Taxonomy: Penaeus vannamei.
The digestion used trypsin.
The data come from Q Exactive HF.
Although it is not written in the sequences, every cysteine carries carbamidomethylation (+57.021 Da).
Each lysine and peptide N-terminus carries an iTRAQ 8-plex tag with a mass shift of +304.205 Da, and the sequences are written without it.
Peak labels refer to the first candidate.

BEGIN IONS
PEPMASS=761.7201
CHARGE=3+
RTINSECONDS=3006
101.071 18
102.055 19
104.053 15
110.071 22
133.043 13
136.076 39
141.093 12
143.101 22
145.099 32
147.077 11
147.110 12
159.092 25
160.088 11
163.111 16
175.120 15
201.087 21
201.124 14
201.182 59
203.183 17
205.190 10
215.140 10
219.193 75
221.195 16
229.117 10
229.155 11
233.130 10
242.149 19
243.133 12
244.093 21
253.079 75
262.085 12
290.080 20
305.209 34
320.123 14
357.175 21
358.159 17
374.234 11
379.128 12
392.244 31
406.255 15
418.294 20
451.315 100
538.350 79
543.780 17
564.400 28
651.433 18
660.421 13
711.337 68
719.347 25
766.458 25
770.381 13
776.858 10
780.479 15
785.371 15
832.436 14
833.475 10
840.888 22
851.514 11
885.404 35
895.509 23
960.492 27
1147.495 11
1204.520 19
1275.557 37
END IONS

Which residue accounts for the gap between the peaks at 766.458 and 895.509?
Difference 129.051, in line with glutamate (E) (residue mass 129.043).

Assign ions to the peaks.
451.315 y1, 538.350 y2, 1275.557 b9, 885.404 b5, 305.209 whole tag, 766.458 y4, 895.509 y5, 244.093 internal N[+0.9840]GA, 357.175 internal N[+0.9840]GAI, 242.149 internal GAI, 1204.520 b8, 102.055 imm(E), 651.433 y3, 358.159 internal IED, 406.255 b1, 320.123 internal GFD, 133.043 imm(C(cam)), 770.381 b4, 1147.495 b7

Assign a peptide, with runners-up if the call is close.
TCGFDFN[+0.9840]GAIEDISK 98%

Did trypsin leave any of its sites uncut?
No site was missed.

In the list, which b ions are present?
b1, b4, b5, b7, b8 and b9.